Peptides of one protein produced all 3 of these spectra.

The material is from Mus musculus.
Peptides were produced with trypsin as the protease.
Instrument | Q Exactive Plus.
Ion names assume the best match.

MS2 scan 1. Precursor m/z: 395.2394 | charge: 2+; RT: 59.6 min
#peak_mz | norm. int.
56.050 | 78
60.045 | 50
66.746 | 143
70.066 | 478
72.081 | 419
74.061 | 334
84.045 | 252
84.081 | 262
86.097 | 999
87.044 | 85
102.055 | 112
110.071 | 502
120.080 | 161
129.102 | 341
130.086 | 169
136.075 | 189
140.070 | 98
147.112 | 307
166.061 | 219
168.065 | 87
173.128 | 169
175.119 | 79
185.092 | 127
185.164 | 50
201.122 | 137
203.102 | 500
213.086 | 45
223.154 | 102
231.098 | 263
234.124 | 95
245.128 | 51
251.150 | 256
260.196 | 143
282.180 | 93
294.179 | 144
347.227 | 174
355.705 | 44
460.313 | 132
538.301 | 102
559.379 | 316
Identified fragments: y1 147.11, y2 260.20, y3 347.23, y4 460.31, y5 559.38, b2 231.10, y1-H2O 129.10, y1-NH3 130.09, b2-H2O 213.09, a1 74.06, a2 203.10, int. LS-CO 173.13, int. LS 201.12, imm(S) 60.05, imm(V) 72.08, imm(E-H2O) 84.05, imm(K-NH3) 84.08, imm(L/I) 86.10, imm(E) 102.06
Rank 1: TEVLSLK
How sure: 0.99

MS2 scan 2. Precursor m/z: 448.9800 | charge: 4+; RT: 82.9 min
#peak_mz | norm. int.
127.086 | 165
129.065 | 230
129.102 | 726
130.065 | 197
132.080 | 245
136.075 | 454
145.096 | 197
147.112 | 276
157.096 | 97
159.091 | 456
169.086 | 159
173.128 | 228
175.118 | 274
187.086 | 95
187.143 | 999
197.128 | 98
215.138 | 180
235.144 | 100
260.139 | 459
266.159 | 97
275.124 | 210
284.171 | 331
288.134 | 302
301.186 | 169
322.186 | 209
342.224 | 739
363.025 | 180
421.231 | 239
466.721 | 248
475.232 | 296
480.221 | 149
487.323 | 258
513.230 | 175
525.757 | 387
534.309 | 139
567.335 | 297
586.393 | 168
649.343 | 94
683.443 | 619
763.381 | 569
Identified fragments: y1 147.11, y2 284.17, y3 421.23, y4 534.31, y5 649.34, y6 763.38, y7^2 475.23, y8^2 525.76, y1-H2O 129.10, y2-H2O 266.16, y7-NH3^2 466.72, b6-H2O 513.23, a2 145.10, int. NDIH 480.22, imm(W) 159.09
Rank 1: ATGVSDVITWNDIHHK
How sure: 0.99

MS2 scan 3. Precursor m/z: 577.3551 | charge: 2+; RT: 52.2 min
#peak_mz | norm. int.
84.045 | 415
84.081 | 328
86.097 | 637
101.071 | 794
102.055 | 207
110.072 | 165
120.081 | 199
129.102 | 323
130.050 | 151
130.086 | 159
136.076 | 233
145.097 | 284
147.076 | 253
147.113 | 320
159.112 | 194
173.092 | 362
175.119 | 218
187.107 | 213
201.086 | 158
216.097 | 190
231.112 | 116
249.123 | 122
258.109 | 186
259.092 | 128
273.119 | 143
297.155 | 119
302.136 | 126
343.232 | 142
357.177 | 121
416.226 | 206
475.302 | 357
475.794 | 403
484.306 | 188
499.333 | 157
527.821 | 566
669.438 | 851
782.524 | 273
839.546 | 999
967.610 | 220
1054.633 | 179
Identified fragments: y1 147.11, y3 343.23, y4 499.33, y6 669.44, y7 782.52, y8 839.55, y9 967.61, y9^2 484.31, y10 1054.63, y10^2 527.82, b2 187.11, y1-H2O 129.10, y1-NH3 130.09, y9-NH3^2 475.79, b3-H2O 297.16, a2 159.11, int. SQ 216.10, int. SQG 273.12, imm(Q-NH3) 84.05, imm(K-NH3) 84.08, imm(L/I) 86.10, imm(Q) 101.07
Rank 1: VSQGLGLRPVK
How sure: 0.99

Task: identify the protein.
E3 ubiquitin-protein ligase DTX3L (Dtx3l, Q3UIR3).

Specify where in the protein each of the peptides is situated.
VSQGLGLRPVK (362-372), TEVLSLK (454-460), ATGVSDVITWNDIHHK (702-717).

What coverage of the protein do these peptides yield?
5%, that is 34 of 748 residues.